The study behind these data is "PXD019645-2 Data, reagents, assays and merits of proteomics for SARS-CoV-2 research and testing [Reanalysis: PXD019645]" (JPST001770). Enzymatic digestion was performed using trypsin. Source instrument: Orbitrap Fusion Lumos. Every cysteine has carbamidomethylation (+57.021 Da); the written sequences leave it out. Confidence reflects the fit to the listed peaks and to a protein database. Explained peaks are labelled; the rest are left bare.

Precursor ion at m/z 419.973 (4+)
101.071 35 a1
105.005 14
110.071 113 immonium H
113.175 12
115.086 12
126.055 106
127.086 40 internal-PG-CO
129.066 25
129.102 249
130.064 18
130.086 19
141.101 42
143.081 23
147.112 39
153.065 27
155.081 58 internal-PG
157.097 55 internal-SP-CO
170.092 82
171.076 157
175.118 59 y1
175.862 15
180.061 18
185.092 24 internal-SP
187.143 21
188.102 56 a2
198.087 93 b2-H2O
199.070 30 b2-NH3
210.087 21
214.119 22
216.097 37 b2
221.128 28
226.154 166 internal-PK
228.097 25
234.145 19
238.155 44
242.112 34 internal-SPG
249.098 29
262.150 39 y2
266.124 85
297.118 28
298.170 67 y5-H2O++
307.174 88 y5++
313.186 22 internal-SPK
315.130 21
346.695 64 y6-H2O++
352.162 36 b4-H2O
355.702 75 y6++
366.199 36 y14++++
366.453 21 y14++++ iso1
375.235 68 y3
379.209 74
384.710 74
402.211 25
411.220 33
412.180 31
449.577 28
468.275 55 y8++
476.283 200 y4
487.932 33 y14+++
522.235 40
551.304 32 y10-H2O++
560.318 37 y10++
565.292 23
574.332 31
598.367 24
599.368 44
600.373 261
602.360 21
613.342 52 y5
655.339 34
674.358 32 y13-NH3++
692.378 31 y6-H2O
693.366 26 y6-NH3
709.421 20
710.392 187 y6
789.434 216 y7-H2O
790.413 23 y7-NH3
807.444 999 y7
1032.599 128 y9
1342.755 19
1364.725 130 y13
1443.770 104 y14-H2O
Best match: QSPGSTSPKPPHTLSR [confident]
Modifications: none | Molecular formula: C71H117N23O24 | Monoisotopic mass: 1675.8642 Da | Matched intensity: 64% | Backbone bonds with an ion: 12 of 15 | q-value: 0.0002 | Neutral mass: 1675.863 Da